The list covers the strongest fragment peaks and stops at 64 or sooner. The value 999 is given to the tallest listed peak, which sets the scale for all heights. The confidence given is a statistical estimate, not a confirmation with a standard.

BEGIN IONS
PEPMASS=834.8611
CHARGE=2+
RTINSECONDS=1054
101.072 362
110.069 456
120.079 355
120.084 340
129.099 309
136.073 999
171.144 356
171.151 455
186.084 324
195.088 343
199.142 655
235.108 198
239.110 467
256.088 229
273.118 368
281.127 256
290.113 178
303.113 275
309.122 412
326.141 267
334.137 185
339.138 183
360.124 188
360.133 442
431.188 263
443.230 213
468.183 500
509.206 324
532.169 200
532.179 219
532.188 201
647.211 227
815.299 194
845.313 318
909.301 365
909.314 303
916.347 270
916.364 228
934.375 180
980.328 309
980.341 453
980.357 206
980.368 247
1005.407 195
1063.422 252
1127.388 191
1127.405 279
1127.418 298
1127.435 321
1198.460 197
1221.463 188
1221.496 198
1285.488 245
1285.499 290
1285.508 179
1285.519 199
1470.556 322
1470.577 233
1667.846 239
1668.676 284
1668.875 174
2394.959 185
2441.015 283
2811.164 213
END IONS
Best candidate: VVGQSAFADFDGDGHM[+15.9949]
How sure: highly likely, 90%
Other possibilities: VVGQSAFADFDGDGH[+15.9949]M (less likely, 10%)
Theoretical neutral mass: 1667.6886 Da | Precursor error: +11.4 ppm | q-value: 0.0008 | Source protein: T-cell immunomodulatory protein (ITFG1, Q8TB96) | Taxon: Homo sapiens | Neutral mass: 1667.708 Da | Residues whose order the peaks leave open: G3-Q4, D9-F10, G12-D13, H15-M16
Annotated peaks (best match):
b2	199.142
y5-CH4SO	468.183
y2-CH4SO	239.110
immonium H	110.069
a2	171.151
y9	980.341
y3	360.133
int(GQS)	273.118
y8	909.301
immonium Q	101.072
immonium F	120.079
y14	1470.556
y8-CH4SO	845.313
prec	1668.676
y10	1127.405
y2	303.113
y9-CH4SO	916.347
y10-CH4SO	1063.422
y12	1285.488
y6	647.211
y5	532.179
y11	1198.460
y12-CH4SO	1221.463
int(FAD)	334.137

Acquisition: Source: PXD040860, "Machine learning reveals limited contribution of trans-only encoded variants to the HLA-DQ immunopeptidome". Material from Homo sapiens was analysed. Experimental condition: run type: fraction series; strain: IHW09061; material: HLA-homozygous B lymphoblastoid cells; medium: RPMI with 15% fetal bovine serum and sodium pyruvate; extract: HLA-DQ-bound peptides (SPVL3 antibody affinity eluate); fraction: RP-HPLC fraction 22. Digestion: none; peptides measured without protease treatment. Recorded on TripleTOF 5600.